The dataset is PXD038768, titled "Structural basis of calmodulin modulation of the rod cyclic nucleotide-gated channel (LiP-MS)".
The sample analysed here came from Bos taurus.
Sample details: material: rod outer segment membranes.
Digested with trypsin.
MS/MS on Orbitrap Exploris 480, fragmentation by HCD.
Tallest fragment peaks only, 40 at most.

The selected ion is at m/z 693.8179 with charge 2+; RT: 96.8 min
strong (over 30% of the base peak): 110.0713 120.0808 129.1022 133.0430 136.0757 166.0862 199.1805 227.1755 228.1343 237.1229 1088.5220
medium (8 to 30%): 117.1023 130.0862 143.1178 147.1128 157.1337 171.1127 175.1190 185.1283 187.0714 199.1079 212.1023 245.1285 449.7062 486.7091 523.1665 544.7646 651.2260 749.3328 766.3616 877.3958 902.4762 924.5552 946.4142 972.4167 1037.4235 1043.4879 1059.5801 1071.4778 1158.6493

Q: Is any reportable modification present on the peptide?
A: Yes. On the peptide: carbamidomethylation on C8.

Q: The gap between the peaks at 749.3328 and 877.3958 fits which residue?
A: The interval measures 128.0630 and matches glutamine (Q), residue mass 128.0586.

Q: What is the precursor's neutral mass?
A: Subtract 1.00728 from the m/z and multiply the result by 2: 1385.621 Da.

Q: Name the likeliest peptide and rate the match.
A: IIYEDDQC(cam)LAF [0.99]

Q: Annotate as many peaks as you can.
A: 120.08 [imm. F], 133.04 [imm. C(cam)], 136.08 [imm. Y], 166.09 [y1], 199.18 [a2], 227.18 [b2], 237.12 [y2], 523.17 [internal YEDD], 749.33 [b6], 877.40 [b7], 1037.42 [b8]

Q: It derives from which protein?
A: Adenosine 5'-monophosphoramidase HINT1 (HINT1, P62958), residues 31 to 41 (shared; other genes: 1).

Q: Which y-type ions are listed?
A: y1 and y2.

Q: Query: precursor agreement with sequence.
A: The error is +2.8 ppm relative to the theoretical m/z of 693.8159.

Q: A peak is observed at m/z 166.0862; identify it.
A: mz=166.0862; ion=y1; description=the last residue (F), charge 1+